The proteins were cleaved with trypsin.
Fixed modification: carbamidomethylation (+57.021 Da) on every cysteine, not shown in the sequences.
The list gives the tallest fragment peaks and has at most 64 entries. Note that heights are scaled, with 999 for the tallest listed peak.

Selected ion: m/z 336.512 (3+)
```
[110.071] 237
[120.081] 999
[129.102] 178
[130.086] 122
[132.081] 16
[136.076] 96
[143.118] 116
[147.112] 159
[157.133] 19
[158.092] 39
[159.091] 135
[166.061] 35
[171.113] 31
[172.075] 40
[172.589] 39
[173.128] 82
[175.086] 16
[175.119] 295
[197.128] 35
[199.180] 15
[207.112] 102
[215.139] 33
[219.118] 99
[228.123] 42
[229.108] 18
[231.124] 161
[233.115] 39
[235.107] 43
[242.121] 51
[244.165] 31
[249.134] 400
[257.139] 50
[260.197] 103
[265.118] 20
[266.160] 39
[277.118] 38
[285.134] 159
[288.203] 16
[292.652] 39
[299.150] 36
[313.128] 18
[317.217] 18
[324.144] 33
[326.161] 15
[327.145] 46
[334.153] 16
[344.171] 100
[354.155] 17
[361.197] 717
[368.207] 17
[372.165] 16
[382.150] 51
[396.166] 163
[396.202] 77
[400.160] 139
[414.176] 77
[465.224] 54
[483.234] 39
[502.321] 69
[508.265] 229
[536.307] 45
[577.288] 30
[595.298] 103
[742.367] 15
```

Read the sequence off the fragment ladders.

The precursor has m/z 336.512 and charge 3+, which gives a neutral mass of 1006.514 Da.

In the y series, reading runs from the C-terminus and begins at water plus a proton (19.018):
y1 175.119: +156.101 = R
y2 361.197: +186.078 = W
y3 508.265: +147.068 = F
y4 595.298: +87.033 = S
y5 742.367: +147.069 = F
Whole peptide (MH+) minus the last y ion: 265.15 = perhaps H + K (order unknown)

Together the steps give <gap 265.15>FSFWR, with each open stretch written as its mass.

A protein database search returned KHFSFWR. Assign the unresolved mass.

265.15 = KH (calculated 265.154)
Its calculated mass is 1006.514 Da, and the precursor gives 1006.514.

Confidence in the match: 0.99
Fragment assignments: 175.119: y1 +R | 361.197: y2 +W | 508.265: y3 +F | 595.298: y4 +S | 742.367: y5 +F | 266.160: b2 +KH | 158.092: y1-NH3 | 344.171: y2-NH3 | 172.589: y2-NH3^2 | 577.288: y4-H2O | 249.134: b2-NH3 | 396.202: b3-NH3 | 483.234: b4-NH3 | 242.121: b4-NH3^2 | 207.112: int FS-CO | 235.107: int FS | 257.139: int HF-CO | 285.134: int HF | 334.153: int FW | 354.155: int HFS-H2O | 372.165: int HFS | 110.071: H immonium | 120.081: F immonium | 159.091: W immonium